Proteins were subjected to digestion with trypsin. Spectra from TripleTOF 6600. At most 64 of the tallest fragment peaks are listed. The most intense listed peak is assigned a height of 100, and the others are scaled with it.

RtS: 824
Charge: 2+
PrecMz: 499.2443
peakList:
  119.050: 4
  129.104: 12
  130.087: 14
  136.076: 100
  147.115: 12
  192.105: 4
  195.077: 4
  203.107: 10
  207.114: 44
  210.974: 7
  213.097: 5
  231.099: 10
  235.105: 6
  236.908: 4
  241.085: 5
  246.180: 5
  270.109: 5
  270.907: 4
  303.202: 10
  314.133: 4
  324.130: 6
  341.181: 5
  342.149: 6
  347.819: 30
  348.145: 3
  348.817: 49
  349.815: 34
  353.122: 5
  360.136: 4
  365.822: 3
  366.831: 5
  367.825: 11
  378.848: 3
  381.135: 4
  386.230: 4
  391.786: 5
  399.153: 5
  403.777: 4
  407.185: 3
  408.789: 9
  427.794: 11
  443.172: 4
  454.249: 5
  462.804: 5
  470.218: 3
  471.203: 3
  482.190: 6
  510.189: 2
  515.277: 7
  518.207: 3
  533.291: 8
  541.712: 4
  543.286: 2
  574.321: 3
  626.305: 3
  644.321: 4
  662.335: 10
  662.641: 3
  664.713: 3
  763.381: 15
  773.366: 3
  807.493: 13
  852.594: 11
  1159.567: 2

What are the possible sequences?
AYTEETGVK - 99%

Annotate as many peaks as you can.
mz,ion
136.076,imm(Y)
207.114,a2
763.381,y7
130.087,y1-NH3
662.335,y6
303.202,y3
533.291,y5
515.277,y5-H2O
235.105,b2
246.180,y2
644.321,y6-H2O
360.136,int. TEE

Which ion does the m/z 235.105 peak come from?
m/z 235.105 represents b2, namely the first 2 residues (AY), charge 1+.